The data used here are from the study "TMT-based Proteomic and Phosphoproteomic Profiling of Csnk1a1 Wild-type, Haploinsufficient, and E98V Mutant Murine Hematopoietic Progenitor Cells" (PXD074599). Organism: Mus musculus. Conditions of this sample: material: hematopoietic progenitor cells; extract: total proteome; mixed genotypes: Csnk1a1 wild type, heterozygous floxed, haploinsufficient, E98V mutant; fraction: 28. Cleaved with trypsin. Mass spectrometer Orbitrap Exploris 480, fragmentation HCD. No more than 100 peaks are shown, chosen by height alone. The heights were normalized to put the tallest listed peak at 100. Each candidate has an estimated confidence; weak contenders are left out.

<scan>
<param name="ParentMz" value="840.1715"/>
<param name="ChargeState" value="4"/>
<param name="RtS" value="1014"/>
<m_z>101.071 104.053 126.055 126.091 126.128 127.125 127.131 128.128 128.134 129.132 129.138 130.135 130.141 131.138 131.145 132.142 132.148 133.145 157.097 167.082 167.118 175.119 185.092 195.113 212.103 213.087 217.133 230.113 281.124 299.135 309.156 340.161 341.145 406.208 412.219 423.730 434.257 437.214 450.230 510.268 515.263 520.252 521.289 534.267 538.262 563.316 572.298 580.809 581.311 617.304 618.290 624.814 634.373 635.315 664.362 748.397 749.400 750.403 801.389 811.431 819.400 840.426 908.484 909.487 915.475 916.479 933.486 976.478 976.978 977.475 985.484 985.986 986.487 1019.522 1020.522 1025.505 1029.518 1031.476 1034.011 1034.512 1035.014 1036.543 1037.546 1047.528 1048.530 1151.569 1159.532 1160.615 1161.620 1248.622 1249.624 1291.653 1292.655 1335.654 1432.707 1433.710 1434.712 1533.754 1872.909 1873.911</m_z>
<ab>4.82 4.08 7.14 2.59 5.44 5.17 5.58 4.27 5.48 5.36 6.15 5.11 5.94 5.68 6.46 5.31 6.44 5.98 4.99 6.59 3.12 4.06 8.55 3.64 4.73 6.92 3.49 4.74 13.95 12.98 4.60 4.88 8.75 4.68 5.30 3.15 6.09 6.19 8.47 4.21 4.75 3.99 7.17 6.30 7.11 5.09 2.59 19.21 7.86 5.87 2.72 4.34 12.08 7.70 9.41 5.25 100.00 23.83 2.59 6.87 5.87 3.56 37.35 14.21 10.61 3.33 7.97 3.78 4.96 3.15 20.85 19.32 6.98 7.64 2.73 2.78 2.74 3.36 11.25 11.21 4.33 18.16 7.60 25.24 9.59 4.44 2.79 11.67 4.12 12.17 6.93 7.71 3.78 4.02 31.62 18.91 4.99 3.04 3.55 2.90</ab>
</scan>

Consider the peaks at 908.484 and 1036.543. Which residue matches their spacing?
The two peaks differ by 128.059; this matches glutamine (Q), residue mass 128.059.

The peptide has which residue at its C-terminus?
Arginine, symbol R.

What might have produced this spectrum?
[+304.2071]-ESLDPSNLMPPPNQTPSPDQPFTLSTSR, 0.99

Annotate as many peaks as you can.
immonium Q 101.07
immonium M 104.05
tag reporter 126.13
tag reporter 127.13
tag reporter 127.13
tag reporter 128.13
tag reporter 128.13
tag reporter 129.13
tag reporter 129.14
tag reporter 130.14
tag reporter 130.14
tag reporter 131.14
tag reporter 131.15
tag reporter 132.14
tag reporter 132.15
tag reporter 133.15
int(PS-CO) 157.10
int(PS-H2O) 167.08
int(PP-CO) 167.12
y1 175.12
int(PS) 185.09
int(PP) 195.11
int(PN) 212.10
int(DP) 213.09
int(QT) 230.11
int(PSN-H2O) 281.12
int(PSN) 299.14
int(PPN) 309.16
int(PNQ) 340.16
int(PDQ) 341.15
int(PPPN) 406.21
int(PSNL) 412.22
b1 434.26
int(PPNQ) 437.21
y4 450.23
b2 521.29
int(PPPNQ) 534.27
int(PPNQT) 538.26
y5 563.32
y11 2+ 624.81
b3 634.37
int(PPPNQT) 635.32
y6 664.36
b4 749.40
b4 M+1 750.40
y7 811.43
y8 908.48
y8 M+1 909.49
b6-H2O 915.48
b6-H2O M+1 916.48
b6 933.49
y18-H2O 2+ 976.48
y18-NH3 2+ 976.98
y18-NH3 2+ M+1 977.48
y18 2+ 985.48
y18 2+ M+1 985.99
y18 2+ M+2 986.49
y9-NH3 1019.52
y9-NH3 M+1 1020.52
y19-NH3 2+ 1025.51
b7-H2O 1029.52
y19 2+ 1034.01
y19 2+ M+1 1034.51
y19 2+ M+2 1035.01
y9 1036.54
y9 M+1 1037.55
b7 1047.53
b7 M+1 1048.53
y10 1151.57
b8 1160.62
b8 M+1 1161.62
y11 1248.62
y11 M+1 1249.62
b9 1291.65
b9 M+1 1292.66
y12 1335.65
y13 1432.71
y13 M+1 1433.71
y13 M+2 1434.71
y14 1533.75
y17 1872.91
y17 M+1 1873.91

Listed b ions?
b1, b2, b3, b4, b6, b7, b8 and b9.

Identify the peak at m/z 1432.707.
Identity of m/z 1432.707: y13 - the last 13 residues (PSPDQPFTLSTSR), charge 1+.

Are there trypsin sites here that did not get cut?
No missed cleavages.